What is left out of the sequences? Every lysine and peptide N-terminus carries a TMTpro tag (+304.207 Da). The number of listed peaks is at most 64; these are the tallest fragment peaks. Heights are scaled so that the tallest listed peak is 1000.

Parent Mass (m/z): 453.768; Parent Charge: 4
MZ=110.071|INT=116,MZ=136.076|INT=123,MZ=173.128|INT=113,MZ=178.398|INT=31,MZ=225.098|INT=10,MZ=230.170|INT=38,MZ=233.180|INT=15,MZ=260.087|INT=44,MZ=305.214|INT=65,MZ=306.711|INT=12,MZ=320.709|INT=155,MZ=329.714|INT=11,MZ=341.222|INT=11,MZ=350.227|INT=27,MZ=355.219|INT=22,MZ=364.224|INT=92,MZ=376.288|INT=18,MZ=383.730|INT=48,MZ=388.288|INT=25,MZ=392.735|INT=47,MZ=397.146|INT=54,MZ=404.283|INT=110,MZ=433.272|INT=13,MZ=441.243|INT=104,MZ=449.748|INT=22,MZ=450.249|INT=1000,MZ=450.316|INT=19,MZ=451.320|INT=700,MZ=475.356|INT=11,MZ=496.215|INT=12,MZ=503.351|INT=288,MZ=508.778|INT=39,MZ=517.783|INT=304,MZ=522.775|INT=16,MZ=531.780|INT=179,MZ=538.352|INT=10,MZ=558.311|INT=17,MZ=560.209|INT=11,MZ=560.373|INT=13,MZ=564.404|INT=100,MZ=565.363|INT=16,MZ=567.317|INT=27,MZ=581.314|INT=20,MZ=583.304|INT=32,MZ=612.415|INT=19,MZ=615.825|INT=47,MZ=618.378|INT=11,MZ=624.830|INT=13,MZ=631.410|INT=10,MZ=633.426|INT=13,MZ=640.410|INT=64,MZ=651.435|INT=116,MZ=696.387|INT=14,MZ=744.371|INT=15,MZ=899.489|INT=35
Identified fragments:
451.320,y1
564.404,y2
651.435,y3
404.283,b1
503.351,b2
640.410,b3
320.709,b3²⁺
364.224,b4²⁺
392.735,b5²⁺
899.489,b6
450.249,b6²⁺
531.780,b7²⁺
581.314,b8²⁺
624.830,b9²⁺
633.426,y3-H2O
355.219,b4-H2O²⁺
383.730,b5-H2O²⁺
441.243,b6-H2O²⁺
522.775,b7-H2O²⁺
615.825,b9-H2O²⁺
376.288,a1
475.356,a2
612.415,a3
225.098,internal HS
260.087,internal SGD
397.146,internal HSGD
110.071,Imm-H
136.076,Imm-Y
305.214,cleaved tag
Candidates, best first:
1. VVHSGDYVSIK: 99%
Modified residues: only the fixed ones
Elemental formula: C70[13C]14H136N16[15N]4O23
Intensity explained: 81%
Backbone bonds with an ion: 10 of 10
Source protein: Homoaconitase, mitochondrial (LYS4, P49367)
Residues: 40-50
Precursor neutral mass: 1811.043 Da
Order not shown by the fragments: none

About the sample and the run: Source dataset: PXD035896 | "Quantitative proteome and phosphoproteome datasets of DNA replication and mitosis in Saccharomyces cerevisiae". The sample under study is from Saccharomyces cerevisiae. Proteins were subjected to digestion with trypsin. The spectra were recorded with HCD fragmentation.